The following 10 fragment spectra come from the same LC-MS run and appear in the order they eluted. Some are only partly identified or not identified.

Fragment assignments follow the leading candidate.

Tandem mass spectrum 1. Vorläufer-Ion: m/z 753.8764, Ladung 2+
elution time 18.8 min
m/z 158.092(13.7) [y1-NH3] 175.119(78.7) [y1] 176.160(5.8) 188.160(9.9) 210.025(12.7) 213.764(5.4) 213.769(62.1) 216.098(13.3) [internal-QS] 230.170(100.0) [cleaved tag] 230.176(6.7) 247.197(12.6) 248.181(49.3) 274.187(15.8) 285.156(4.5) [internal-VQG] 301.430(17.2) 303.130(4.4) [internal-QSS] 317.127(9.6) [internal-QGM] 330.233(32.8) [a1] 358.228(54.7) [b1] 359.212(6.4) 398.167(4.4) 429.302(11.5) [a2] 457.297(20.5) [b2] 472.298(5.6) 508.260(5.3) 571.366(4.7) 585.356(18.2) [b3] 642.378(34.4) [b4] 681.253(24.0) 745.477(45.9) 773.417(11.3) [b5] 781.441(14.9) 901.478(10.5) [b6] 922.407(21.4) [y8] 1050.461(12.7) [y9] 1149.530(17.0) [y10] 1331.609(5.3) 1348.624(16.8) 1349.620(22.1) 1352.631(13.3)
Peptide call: (+229.16)-QVQGMQSSQQ(+0.98)R [more likely than not]; alternatively (+229.16)-QVQGMQSSQ(+0.98)QR [less likely]
The site of the modification is ambiguous.

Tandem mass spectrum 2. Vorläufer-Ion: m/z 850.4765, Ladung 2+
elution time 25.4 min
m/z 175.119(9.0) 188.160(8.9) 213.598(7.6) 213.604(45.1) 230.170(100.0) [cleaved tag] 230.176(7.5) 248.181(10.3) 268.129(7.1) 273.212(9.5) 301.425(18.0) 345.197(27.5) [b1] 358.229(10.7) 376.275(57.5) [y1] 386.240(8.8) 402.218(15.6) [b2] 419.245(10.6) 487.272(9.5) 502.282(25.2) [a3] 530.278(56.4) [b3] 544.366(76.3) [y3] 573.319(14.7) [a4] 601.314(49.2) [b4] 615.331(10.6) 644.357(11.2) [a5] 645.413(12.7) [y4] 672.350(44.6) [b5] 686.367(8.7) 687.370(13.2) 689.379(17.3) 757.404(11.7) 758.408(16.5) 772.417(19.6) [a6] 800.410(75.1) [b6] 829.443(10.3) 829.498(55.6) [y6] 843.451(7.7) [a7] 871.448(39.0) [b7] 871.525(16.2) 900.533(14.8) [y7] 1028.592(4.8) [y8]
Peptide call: (+229.16)-N(+0.98)GQAAQAPSTPAK(+229.16) [almost certain]
Explained intensity: 73%; Stretches of unproven order: P8-S9, P11-A12

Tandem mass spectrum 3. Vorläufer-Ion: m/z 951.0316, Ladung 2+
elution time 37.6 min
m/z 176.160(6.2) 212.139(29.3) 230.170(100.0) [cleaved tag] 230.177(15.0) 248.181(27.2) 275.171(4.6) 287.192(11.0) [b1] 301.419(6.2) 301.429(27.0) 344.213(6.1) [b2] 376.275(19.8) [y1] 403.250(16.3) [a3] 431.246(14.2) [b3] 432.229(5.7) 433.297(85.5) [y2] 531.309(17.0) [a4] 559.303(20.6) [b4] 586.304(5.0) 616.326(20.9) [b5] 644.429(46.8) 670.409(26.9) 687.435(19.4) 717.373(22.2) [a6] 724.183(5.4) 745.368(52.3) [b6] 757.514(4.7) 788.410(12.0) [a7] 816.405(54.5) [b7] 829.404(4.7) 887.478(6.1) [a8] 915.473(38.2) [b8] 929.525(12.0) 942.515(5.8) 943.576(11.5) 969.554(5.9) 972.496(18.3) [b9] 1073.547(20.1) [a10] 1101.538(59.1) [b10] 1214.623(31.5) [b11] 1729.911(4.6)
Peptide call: (+229.16)-GGSQGEAVGELPRGK(+229.16) picked at isotope +1 [highly likely]
Explained intensity: 70%; Stretches of unproven order: P12-R13

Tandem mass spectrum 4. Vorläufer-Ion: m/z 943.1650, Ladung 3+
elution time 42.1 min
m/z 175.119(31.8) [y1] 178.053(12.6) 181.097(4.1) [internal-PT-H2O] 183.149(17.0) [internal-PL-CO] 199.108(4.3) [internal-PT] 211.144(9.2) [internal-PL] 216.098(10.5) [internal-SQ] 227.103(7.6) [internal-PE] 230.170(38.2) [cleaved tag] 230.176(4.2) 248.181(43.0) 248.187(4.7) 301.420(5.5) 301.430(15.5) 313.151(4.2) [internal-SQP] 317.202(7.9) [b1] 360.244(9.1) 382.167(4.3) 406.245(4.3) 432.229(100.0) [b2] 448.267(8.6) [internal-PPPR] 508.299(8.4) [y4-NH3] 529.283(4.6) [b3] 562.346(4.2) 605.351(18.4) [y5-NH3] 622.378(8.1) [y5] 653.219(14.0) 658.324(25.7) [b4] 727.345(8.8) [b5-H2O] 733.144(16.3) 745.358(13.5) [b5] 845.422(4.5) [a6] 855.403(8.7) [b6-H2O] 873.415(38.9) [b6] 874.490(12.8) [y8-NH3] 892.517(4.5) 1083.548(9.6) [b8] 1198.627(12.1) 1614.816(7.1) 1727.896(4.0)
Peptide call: (+229.16)-SDPESQPLLGGGAGGPSAGAPTAPPPRR picked at isotope +1 [highly likely]
Explained intensity: 71%; Stretches of unproven order: P7-L8, L9-A23, P24-R27

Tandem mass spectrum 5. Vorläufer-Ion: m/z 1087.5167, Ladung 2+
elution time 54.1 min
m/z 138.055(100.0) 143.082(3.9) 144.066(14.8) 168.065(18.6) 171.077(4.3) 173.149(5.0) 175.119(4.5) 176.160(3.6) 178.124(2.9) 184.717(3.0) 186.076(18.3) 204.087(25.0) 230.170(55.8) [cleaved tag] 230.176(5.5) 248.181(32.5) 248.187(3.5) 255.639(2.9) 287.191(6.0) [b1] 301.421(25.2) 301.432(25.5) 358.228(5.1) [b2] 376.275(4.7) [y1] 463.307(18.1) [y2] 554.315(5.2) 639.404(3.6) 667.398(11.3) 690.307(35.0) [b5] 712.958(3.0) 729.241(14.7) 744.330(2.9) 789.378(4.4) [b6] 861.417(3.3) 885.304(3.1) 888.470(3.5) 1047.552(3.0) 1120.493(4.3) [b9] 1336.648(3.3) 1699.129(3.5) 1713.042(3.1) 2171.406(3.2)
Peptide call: (+229.16)-GAGC(+57.02)DVAMETLC(+57.02)TDSK(+229.16) picked at isotope +1 [highly likely]
Explained intensity: 27%; Stretches of unproven order: G3-D5, A7-E9, T10-D14

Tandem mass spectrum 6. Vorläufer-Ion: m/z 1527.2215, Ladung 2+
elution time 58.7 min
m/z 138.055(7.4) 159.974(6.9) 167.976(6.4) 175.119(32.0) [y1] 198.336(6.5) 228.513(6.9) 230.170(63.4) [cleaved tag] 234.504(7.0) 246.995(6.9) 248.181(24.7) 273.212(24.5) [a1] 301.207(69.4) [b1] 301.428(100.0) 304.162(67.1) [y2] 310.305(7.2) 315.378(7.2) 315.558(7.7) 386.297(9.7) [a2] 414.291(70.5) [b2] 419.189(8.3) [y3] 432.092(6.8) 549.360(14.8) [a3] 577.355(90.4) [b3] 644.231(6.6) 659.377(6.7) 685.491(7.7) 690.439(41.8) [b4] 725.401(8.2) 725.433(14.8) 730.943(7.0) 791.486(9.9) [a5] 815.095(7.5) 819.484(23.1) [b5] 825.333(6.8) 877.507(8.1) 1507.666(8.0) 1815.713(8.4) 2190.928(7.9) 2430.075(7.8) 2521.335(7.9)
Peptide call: (+229.16)-ALYLEPSDGVSPTQETGEAQSQDDER picked at isotope +2 [highly likely]
Explained intensity: 63%; Stretches of unproven order: P6-D23

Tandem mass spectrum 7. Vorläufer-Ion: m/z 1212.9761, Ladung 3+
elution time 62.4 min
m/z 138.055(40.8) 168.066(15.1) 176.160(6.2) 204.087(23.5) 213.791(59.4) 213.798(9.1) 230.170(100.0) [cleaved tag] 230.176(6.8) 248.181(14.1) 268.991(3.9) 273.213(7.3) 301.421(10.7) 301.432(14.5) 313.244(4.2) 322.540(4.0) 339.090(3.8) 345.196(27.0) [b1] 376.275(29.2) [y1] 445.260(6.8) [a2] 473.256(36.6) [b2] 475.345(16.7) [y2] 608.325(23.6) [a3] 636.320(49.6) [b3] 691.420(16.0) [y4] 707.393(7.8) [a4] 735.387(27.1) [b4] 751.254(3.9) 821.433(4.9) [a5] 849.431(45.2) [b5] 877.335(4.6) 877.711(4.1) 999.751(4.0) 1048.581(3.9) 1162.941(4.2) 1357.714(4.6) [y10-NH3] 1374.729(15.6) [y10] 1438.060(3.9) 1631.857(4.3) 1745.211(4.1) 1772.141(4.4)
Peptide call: (+229.16)-DQYVNPNSQTTLGQEK(+229.16)PSEQEISEVK(+229.16) picked at isotope +1 [highly likely]
Explained intensity: 61%; Stretches of unproven order: P6-K16, P17-I22, S23-E24

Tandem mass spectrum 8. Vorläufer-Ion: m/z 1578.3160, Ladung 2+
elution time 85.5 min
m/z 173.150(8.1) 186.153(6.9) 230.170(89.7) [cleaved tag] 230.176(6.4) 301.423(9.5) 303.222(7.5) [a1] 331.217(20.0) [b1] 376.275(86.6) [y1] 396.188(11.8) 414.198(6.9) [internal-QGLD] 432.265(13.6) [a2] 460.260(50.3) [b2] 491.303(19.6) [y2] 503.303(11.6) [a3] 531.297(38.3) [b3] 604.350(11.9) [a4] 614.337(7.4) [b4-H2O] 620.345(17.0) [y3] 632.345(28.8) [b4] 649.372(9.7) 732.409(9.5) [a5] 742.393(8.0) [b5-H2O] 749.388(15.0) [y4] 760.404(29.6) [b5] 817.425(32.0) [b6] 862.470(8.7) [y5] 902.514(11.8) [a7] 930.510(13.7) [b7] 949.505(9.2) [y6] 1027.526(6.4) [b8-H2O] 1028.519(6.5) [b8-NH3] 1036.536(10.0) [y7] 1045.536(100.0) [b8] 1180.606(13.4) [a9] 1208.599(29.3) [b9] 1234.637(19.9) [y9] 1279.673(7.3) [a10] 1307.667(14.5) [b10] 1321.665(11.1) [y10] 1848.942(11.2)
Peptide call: (+229.16)-TEATQGLDYVPSAGTISPTSSLEEDK(+229.16) picked at isotope +1 [almost certain]
Explained intensity: 92%; Stretches of unproven order: P11-I16, P18-T19

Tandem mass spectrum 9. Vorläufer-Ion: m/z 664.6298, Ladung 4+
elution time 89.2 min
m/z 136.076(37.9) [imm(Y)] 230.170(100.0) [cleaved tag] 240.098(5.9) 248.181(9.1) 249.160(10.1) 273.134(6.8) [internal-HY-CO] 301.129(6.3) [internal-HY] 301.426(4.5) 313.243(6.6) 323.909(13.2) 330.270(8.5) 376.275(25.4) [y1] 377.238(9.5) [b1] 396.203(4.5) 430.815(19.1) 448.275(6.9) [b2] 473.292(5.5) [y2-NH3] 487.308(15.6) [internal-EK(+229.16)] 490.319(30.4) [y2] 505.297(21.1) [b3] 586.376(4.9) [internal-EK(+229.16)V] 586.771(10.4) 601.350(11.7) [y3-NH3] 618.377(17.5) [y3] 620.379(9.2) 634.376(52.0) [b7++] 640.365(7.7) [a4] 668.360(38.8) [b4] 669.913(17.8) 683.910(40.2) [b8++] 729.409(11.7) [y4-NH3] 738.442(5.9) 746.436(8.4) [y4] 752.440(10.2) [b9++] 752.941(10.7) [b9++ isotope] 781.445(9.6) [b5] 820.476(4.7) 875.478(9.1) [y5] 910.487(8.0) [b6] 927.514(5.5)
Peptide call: (+229.16)-FAGYIEK(+229.16)VHYLEQQNK(+229.16) picked at isotope +1 [almost certain]
Explained intensity: 79%; Stretches of unproven order: Y10-L11

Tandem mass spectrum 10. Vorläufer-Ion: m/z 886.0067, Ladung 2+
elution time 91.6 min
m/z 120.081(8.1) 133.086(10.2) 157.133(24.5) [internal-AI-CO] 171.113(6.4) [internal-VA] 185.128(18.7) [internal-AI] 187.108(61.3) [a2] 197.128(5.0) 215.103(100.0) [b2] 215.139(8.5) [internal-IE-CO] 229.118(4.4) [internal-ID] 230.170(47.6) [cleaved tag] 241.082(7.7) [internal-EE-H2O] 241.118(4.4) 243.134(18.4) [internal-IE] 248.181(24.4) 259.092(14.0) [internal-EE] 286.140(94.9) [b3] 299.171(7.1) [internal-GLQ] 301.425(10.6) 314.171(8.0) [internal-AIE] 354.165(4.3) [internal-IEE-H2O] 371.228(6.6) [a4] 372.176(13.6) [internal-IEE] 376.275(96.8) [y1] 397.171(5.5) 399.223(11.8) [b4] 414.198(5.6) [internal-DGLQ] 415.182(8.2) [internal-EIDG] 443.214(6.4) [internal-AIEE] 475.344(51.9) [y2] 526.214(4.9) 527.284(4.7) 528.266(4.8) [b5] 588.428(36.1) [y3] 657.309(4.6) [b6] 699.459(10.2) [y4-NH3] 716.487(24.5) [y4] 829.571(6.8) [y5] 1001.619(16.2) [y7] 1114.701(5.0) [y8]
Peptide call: DVAIEEIDGLQLVK(+229.16) [almost certain]
Explained intensity: 90%; Stretches of unproven order: D1-V2, D8-G9

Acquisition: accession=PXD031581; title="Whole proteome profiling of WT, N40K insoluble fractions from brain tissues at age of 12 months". The sample originates from Mus musculus. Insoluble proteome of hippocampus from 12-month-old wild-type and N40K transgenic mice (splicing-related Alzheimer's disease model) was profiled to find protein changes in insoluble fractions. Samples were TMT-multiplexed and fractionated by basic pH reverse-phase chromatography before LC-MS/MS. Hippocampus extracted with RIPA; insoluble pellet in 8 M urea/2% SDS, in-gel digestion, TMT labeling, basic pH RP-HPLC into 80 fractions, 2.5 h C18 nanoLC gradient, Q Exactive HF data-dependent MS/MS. Recorded for this sample: run type: fraction series; material: hippocampus; time: 12 months of age; extract: RIPA-insoluble fraction (8 M urea, 2% SDS); tmt mix: wild type and N40K transgenic; fraction: 30. The sample was digested using trypsin. Mass spectrometer: Q Exactive HF. Fragmentation method: HCD.